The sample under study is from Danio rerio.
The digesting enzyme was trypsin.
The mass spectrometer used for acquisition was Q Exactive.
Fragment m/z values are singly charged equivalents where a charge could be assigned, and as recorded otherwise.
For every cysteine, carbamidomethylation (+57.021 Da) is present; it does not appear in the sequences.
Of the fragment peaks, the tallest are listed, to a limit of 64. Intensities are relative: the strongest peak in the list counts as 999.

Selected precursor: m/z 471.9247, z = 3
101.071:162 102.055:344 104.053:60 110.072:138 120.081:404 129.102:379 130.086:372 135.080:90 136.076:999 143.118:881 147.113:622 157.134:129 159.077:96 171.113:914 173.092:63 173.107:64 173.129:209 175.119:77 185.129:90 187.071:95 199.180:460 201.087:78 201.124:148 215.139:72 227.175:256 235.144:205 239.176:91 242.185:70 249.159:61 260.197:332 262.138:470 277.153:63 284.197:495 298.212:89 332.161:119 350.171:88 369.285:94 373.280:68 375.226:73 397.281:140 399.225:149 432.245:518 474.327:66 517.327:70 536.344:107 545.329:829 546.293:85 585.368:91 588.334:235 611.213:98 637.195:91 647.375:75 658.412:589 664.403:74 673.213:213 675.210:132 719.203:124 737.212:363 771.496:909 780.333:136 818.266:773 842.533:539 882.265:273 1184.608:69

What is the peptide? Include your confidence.
VYSLTGEQYILK [high]

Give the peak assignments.
147.113  y1
260.197  y2
373.280  y3
536.344  y4
664.403  y5
350.171  b3
129.102  y1-H2O
130.086  y1-NH3
242.185  y2-H2O
647.375  y5-NH3
332.161  b3-H2O
546.293  b5-H2O
235.144  a2
101.071  Imm-Q
102.055  Imm-E
136.076  Imm-Y

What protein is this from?
Cathepsin D (ctsd, Q8AWD9), residues 332 to 343.